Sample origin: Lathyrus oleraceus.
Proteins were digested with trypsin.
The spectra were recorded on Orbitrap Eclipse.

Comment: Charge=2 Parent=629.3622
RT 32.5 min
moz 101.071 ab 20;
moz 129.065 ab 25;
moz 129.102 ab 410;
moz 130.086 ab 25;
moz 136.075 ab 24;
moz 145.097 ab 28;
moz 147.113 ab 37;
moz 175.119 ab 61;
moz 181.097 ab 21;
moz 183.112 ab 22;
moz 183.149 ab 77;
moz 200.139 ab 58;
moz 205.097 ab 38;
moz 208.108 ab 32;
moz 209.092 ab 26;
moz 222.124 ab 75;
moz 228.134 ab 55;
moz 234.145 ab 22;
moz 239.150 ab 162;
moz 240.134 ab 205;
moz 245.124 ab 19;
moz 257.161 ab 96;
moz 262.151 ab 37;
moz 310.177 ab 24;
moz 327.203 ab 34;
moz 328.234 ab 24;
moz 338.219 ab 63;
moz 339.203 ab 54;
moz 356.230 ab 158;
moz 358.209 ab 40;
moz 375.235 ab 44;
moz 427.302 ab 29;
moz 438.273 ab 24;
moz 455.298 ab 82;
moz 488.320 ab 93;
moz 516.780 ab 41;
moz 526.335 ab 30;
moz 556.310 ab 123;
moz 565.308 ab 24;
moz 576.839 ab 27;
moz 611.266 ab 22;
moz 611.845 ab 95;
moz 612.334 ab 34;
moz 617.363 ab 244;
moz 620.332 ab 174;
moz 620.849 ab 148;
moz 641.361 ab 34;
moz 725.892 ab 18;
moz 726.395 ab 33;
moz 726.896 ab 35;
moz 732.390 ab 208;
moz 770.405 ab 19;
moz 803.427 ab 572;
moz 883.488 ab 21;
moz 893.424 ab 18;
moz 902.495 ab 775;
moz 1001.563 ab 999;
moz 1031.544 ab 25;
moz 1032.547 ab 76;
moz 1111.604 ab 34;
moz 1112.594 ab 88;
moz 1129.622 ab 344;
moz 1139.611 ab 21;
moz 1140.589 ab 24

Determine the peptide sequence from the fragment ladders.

At charge 2+, a precursor m/z of 629.3622 gives a neutral mass of 1256.710 Da.

y series read C-terminus first; origin at water plus a proton (19.018):
y1 175.119: +156.101 = R
y2 262.151: +87.032 = S
y3 375.235: +113.084 = L/I
y4 488.320: +113.085 = L/I
y5 617.363: +129.043 = E
y6 732.390: +115.027 = D
y7 803.427: +71.037 = A
y8 902.495: +99.068 = V
y9 1001.563: +99.068 = V
y10 1129.622: +128.059 = Q
Between the last y ion and the whole peptide (MH+): 128.10 = K

Starting from a proton (1.007), the b series reads from the N-terminus:
b2 257.161: +256.154 = possibly K + Q (order not shown)
b3 356.230: +99.069 = V
b4 455.298: +99.068 = V
b5 526.335: +71.037 = A
b6 641.361: +115.026 = D
b7 770.405: +129.044 = E
b8 883.488: +113.083 = L/I
What remains between the final b ion and the whole peptide (MH+, less water)? 356.22 = residues left unassigned

For the matched peptide, KQVVADEIISR, the calculated mass is 1256.709 Da. Note that the steps do not separate L from I.

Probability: 99%
Fragment ions:
101.071,Imm-Q
175.119,y1
200.139,internal QV-CO
228.134,internal QV
239.150,b2-H2O
240.134,b2-NH3
245.124,y2-NH3
257.161,b2
262.151,y2
327.203,internal QVV
328.234,a3
338.219,b3-H2O
339.203,b3-NH3
356.230,b3
358.209,y3-NH3
375.235,y3
427.302,a4
438.273,b4-NH3
455.298,b4
488.320,y4
526.335,b5
556.310,y10-H2O 2+
617.363,y5
620.849,precursor-NH3 2+
641.361,b6
732.390,y6
770.405,b7
803.427,y7
883.488,b8
902.495,y8
1001.563,y9
1111.604,y10-H2O
1112.594,y10-NH3
1129.622,y10